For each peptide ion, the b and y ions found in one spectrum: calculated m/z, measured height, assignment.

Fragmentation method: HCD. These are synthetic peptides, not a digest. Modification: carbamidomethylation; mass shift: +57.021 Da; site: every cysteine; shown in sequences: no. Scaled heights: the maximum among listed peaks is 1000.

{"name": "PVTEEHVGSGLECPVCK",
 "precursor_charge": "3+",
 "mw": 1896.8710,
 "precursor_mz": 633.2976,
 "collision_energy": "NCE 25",
 "Mz": [147.11, 197.13, 298.18, 307.14, 332.15, 347.16, 396.70, 425.21, 427.22, 468.72, 503.26, 553.78, 556.26, 603.29, 618.30, 663.30, 671.82, 693.32, 698.31, 736.34, 792.39, 849.41, 851.38, 1049.48, 1106.50],
 "height": [317, 1000, 70, 448, 65, 563, 291, 189, 88, 128, 454, 104, 119, 109, 216, 341, 63, 553, 143, 210, 374, 269, 327, 82, 328],
 "assignment": ["y1", "b2", "b3", "y2", "y5++", "b6++", "b7++", "b8++", "b4", "b9++", "y4", "b11++", "b5", "y11++", "b12++", "y5", "y12++", "b6", "b13++", "y13++", "b7", "b8", "y15++", "y9", "y10"]}

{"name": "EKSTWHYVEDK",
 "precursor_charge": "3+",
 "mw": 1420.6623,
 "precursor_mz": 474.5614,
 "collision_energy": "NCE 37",
 "Mz": [147.11, 173.09, 258.14, 262.14, 327.16, 345.18, 385.19, 391.18, 395.69, 446.22, 466.72, 488.73, 490.25, 539.25, 582.77, 632.30, 653.31, 769.36, 790.37, 932.43, 976.45, 1031.49, 1164.53],
 "height": [565, 7, 44, 1000, 117, 48, 15, 334, 271, 6, 6, 101, 399, 38, 84, 13, 469, 24, 268, 5, 56, 4, 5],
 "assignment": ["y1", "b3++", "b2", "y2", "y5++", "b3", "b6++", "y3", "y6++", "b4", "b7++", "y7++", "y4", "y8++", "y9++", "b5", "y5", "b6", "y6", "b7", "y7", "b8", "y9"]}

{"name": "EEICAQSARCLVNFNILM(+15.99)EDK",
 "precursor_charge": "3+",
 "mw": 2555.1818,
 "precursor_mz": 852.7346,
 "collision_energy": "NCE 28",
 "Mz": [147.11, 259.09, 372.18, 391.18, 513.25, 523.24, 532.21, 538.22, 570.27, 603.24, 603.26, 651.30, 659.80, 709.33, 731.30, 764.39, 766.35, 834.42, 839.89, 869.93, 878.43, 896.91, 913.45, 953.45, 977.48, 1013.00, 1025.50, 1045.47, 1093.01, 1139.54, 1149.56, 1205.50, 1238.61, 1318.59, 1417.66],
 "height": [63, 1000, 203, 111, 66, 45, 54, 230, 50, 290, 290, 377, 73, 45, 31, 171, 51, 114, 55, 153, 341, 19, 367, 47, 334, 545, 222, 29, 641, 509, 245, 36, 160, 46, 55],
 "assignment": ["y1", "b2", "b3", "y3", "y8++", "b9++", "b4", "y4", "y9++", "b5", "b10++", "y5", "b11++", "b12++", "b6", "y6", "b13++", "y13++", "b14++", "y14++", "y7", "b15++", "y15++", "b16++", "y16++", "y17++", "y8", "b9", "y18++", "y9", "y19++", "b10", "y10", "b11", "b12"]}

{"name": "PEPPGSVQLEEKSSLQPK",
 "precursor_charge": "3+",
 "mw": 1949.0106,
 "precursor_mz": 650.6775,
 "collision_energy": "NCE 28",
 "Mz": [147.11, 227.10, 244.17, 324.16, 372.22, 394.24, 458.76, 485.31, 523.28, 565.26, 572.34, 579.82, 643.85, 659.37, 664.33, 693.39, 736.90, 765.41, 787.47, 789.90, 792.39, 813.94, 862.46, 905.47, 916.51, 926.99, 1034.52, 1045.55, 1158.64, 1286.70],
 "height": [11, 375, 173, 23, 10, 16, 30, 9, 5, 11, 14, 4, 10, 71, 11, 12, 9, 50, 23, 6, 17, 334, 1000, 4, 24, 24, 5, 19, 10, 10],
 "assignment": ["y1", "b2", "y2", "b3", "y3", "y7++", "y8++", "y4", "y9++", "b6", "y5", "y10++", "y11++", "y6", "b7", "y12++", "y13++", "y14++", "y7", "b15++", "b8", "y15++", "y16++", "b9", "y8", "y17++", "b10", "y9", "y10", "y11"]}

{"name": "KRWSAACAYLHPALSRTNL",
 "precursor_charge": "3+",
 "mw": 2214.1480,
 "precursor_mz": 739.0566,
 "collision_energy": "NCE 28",
 "Mz": [132.10, 285.20, 430.71, 436.25, 466.23, 503.29, 504.78, 547.76, 561.32, 590.33, 604.31, 672.84, 700.39, 703.41, 721.36, 756.88, 774.45, 813.42, 860.42, 871.50, 931.46, 965.98, 1008.56, 1094.52, 1121.64, 1207.60, 1344.66],
 "height": [14, 17, 17, 142, 63, 7, 139, 124, 10, 78, 102, 573, 15, 50, 38, 21, 66, 13, 11, 1000, 31, 9, 110, 63, 15, 167, 32],
 "assignment": ["y1", "b2", "b7++", "y8++", "b8++", "y4", "y9++", "b9++", "y10++", "y5", "b10++", "b11++", "b6", "y6", "b12++", "b13++", "y7", "b14++", "b7", "y8", "b8", "y17++", "y9", "b9", "y10", "b10", "b11"]}

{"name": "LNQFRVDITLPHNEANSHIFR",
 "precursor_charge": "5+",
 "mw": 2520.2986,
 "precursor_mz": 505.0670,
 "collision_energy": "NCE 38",
 "Mz": [175.12, 228.13, 286.67, 322.19, 330.18, 356.19, 363.18, 387.21, 408.87, 422.72, 435.27, 441.22, 544.27, 572.33, 612.80, 659.36, 661.32, 773.41, 839.44, 844.44, 873.46, 973.48, 975.50, 1087.53, 1224.59, 1321.64],
 "height": [572, 126, 194, 595, 123, 45, 44, 41, 342, 91, 902, 402, 150, 350, 678, 257, 447, 295, 62, 570, 215, 391, 157, 1000, 74, 66],
 "assignment": ["y1", "b2", "y4++", "y2", "y5++", "b3", "y9+++", "y6++", "y10+++", "y7++", "y3", "y11+++", "y9++", "y4", "y10++", "y5", "y11++", "y6", "b14++", "y7", "b7", "y8", "b17++", "y9", "y10", "y11"]}